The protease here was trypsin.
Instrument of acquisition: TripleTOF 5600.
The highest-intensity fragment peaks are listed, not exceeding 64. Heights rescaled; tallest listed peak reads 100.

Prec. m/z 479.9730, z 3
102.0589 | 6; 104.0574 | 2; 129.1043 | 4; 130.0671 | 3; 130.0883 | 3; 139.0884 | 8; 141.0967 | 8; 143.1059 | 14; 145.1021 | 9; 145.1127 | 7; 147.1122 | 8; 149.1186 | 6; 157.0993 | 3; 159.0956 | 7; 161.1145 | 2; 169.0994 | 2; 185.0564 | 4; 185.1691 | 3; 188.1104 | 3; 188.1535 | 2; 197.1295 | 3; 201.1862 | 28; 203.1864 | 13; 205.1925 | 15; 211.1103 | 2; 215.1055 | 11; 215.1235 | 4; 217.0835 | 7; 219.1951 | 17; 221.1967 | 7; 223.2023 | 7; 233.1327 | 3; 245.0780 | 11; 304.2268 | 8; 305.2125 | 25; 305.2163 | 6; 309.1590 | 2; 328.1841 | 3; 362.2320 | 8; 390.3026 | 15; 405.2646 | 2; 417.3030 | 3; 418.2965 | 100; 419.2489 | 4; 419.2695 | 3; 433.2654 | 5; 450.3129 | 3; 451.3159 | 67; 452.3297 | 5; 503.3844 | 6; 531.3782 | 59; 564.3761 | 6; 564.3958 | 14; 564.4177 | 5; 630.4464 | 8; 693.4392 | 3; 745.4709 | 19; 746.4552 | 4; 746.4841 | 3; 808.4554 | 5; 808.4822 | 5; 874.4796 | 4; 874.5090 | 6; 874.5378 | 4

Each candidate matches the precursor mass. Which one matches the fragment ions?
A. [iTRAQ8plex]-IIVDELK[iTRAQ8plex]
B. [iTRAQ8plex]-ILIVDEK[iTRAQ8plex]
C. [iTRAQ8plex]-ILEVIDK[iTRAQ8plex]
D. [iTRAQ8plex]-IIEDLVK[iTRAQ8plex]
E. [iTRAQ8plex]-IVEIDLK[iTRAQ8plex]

A
Matched b and y ion counts: 9 for A, 3 for B, 3 for C, 3 for D and 4 for E.

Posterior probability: 99%
Marked peaks: 245.0780 internal DE, 305.2125 cleaved tag, 328.1841 internal IVD, 390.3026 a1, 418.2965 b1, 451.3159 y1, 503.3844 a2, 531.3782 b2, 564.3958 y2, 630.4464 b3, 693.4392 y3, 745.4709 b4, 808.4822 y4, 874.5090 b5